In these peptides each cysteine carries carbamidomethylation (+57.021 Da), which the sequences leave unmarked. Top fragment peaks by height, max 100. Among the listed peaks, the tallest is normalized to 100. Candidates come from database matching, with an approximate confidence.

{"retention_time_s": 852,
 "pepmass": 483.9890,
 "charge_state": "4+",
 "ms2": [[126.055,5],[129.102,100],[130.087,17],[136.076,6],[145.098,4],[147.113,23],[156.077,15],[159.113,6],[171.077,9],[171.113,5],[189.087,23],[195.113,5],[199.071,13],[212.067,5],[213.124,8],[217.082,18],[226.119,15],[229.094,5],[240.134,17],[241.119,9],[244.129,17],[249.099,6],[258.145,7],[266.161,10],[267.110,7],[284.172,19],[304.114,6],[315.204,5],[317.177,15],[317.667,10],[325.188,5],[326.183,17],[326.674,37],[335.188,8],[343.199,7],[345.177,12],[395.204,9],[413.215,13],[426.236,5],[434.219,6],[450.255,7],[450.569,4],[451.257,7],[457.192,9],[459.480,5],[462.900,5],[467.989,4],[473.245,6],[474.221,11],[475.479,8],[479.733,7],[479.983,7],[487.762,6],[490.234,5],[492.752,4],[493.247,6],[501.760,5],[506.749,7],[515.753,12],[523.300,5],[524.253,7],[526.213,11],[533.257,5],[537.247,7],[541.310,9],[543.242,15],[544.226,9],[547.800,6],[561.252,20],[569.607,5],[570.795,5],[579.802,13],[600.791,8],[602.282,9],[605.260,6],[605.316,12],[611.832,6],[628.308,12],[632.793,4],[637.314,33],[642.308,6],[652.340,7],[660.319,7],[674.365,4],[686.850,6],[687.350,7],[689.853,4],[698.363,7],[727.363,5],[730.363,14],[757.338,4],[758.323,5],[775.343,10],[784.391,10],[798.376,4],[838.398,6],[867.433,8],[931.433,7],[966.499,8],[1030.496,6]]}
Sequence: KESESVDKVM[Oxidation]DQKEHK
Estimated confidence: near certain, 99%
Competing matches: -
Modifications: oxidation on M10
Elemental formula: C79H133N23O31S
Monoisotopic mass: 1931.9259 Da
Precursor mass error: +0.5 ppm
Matched intensity: 75%
Cleavages seen: 15 of 15
Residues whose order the peaks leave open: none
Fragment ions: 147.113 is y(1)+ | 284.172 is y(2)+ | 413.215 is y(3)+ | 541.310 is y(4)+ | 335.188 is y(5)++ | 784.391 is y(6)+ | 931.433 is y(7)+ | 1030.496 is y(8)+ | 515.753 is y(8)++ | 579.802 is y(9)++ | 637.314 is y(10)++ | 686.850 is y(11)++ | 730.363 is y(12)++ | 838.398 is y(14)++ | 602.282 is y(15)+++ | 258.145 is b(2)+ | 345.177 is b(3)+ | 474.221 is b(4)+ | 561.252 is b(5)+ | 660.319 is b(6)+ | 775.343 is b(7)+ | 501.760 is b(9)++ | 632.793 is b(11)++ | 129.102 is y(1)-H2O+ | 130.087 is y(1)-NH3+ | 266.161 is y(2)-H2O+ | 395.204 is y(3)-H2O+ | 523.300 is y(4)-H2O+ | 652.340 is y(5)-NH3+ | 326.183 is y(5)-H2O++ | 326.674 is y(5)-NH3++ | 867.433 is y(7)-CH4SO+ | 966.499 is y(8)-CH4SO+ | 506.749 is y(8)-H2O++ | 547.800 is y(9)-CH4SO++ | 570.795 is y(9)-H2O++ | 605.316 is y(10)-CH4SO++ | 628.308 is y(10)-H2O++ | 698.363 is y(12)-CH4SO++ | 240.134 is b(2)-H2O+ | 241.119 is b(2)-NH3+ | 457.192 is b(4)-NH3+ | 543.242 is b(5)-H2O+ | 544.226 is b(5)-NH3+ | 642.308 is b(6)-H2O+ | 757.338 is b(7)-H2O+ | 758.323 is b(7)-NH3+ | 492.752 is b(9)-H2O++ | 493.247 is b(9)-NH3++ | 533.257 is a(5)+ | 467.989 is prec-CH4SO++++ | 479.733 is prec-NH3++++ | 189.087 is internal ES-CO | 199.071 is internal ES-H2O | 217.082 is internal ES | 244.129 is internal DK | 249.099 is internal EH-H2O | 267.110 is internal EH | 304.114 is internal SES | 343.199 is internal VDK | 490.234 is internal DKVM[Oxidation] | 479.983 is prec-NH3++++ 13C | 687.350 is y(11)++ 13C

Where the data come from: Material from Homo sapiens was analysed. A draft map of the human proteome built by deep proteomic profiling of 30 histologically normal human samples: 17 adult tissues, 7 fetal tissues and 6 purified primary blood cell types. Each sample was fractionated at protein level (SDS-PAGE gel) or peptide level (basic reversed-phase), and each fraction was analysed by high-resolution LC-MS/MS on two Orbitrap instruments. How were the ions fragmented? By HCD.